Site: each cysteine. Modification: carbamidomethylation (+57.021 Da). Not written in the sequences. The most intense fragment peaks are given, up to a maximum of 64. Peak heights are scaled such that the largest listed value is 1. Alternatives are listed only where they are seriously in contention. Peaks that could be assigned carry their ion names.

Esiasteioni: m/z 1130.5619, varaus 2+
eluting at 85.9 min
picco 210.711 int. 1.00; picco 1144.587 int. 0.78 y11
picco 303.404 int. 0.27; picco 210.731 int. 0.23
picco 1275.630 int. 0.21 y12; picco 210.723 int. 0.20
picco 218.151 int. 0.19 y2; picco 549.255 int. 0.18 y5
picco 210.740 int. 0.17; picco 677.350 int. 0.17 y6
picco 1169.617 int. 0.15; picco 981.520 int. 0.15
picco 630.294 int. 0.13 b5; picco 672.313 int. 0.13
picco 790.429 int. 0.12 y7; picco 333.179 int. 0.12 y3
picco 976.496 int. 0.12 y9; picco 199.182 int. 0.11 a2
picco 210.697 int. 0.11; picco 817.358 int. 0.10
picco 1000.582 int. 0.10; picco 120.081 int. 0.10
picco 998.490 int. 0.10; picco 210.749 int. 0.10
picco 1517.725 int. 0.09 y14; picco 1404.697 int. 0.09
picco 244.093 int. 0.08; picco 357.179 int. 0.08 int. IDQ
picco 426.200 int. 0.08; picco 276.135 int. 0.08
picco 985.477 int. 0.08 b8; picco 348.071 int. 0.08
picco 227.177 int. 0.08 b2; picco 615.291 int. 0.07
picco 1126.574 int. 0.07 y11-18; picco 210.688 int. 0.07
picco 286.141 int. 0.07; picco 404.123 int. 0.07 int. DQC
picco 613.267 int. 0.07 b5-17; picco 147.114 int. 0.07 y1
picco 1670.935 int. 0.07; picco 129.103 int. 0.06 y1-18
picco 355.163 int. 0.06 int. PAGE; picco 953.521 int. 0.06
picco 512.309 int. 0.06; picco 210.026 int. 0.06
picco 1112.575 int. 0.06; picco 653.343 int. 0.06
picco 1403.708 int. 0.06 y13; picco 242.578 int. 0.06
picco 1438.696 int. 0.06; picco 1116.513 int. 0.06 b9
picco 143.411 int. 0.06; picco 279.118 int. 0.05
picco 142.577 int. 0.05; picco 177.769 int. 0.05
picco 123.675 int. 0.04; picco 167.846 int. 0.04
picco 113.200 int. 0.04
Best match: IIDQCLNQMPAGEIKTDDAK
Match confidence: 0.90
Precursor mass error: +9.6 ppm
Bonds covered: 13 of 19
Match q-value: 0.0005
Species: Drosophila melanogaster
Order taken from the database: D3-C5, P10-A11, G12-E13, T16-D17

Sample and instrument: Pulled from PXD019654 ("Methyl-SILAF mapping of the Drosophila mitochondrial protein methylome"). In terms of species, the sample is from Drosophila melanogaster. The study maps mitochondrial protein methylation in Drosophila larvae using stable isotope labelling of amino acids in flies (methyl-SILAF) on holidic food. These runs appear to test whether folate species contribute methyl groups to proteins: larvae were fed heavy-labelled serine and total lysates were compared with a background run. Digestion protease: trypsin. Fragmentation type: HCD.